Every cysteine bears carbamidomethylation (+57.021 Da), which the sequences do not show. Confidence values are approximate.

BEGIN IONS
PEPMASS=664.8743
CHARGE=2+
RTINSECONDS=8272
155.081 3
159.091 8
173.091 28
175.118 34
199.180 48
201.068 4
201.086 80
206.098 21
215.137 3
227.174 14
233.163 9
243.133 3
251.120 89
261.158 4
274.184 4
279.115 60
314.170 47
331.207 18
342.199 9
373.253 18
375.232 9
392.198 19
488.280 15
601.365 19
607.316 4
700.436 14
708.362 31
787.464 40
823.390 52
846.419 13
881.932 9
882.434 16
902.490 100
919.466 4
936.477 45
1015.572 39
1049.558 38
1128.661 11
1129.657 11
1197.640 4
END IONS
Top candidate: AELIDSVLDVVR
Reliability: 0.99
PTMs: none; Molecular formula: C58H101N15O20; Mass error: -0.5 ppm; Matched intensity: 54%; Bond coverage: 10 of 11; Observed mass: 1327.734 Da; Specificity: one end was not made by the enzyme; Residues whose order the peaks leave open: A1-E2
Ions assigned:
mz,ion
173.091,a2
175.118,y1
199.180,internal LI-CO
201.086,b2
215.137,internal EL-CO
227.174,internal LI
243.133,internal EL
274.184,y2
314.170,b3
342.199,internal LID
373.253,y3
488.280,y4
601.365,y5
700.436,y6
787.464,y7
902.490,y8
1015.572,y9
1128.661,y10
1129.657,y10 M+1

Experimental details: Enzyme: trypsin. The measurements were made on Q Exactive.